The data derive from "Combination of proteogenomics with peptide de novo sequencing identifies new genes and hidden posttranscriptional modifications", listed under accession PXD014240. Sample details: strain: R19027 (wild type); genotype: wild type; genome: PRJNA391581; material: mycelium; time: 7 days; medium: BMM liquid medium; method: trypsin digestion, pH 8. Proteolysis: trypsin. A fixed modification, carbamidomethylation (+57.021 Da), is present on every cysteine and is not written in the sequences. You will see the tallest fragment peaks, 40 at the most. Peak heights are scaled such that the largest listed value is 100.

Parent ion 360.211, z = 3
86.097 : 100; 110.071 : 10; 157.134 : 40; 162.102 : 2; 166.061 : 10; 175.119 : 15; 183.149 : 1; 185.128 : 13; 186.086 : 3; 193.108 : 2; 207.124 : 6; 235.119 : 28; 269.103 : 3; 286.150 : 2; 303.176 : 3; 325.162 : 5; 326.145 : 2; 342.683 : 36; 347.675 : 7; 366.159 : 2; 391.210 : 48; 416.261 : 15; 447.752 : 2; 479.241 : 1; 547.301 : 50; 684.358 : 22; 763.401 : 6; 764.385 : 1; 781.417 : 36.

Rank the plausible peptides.
LAIPHMIQR (confident, 99%)

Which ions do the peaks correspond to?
{"86.097": "imm(L/I)", "110.071": "imm(H)", "157.134": "a2", "175.119": "y1", "185.128": "b2", "207.124": "PH-28 internal", "235.119": "PH internal", "286.150": "y2-17", "303.176": "y2", "342.683": "y5^2", "366.159": "PHM internal", "391.210": "y6^2", "416.261": "y3", "447.752": "y7^2", "479.241": "IPHM internal", "547.301": "y4", "684.358": "y5", "764.385": "y6-17", "781.417": "y6"}

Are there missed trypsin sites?
The peptide contains none.

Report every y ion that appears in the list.
y1, y2, y3, y4, y5, y6 and y7.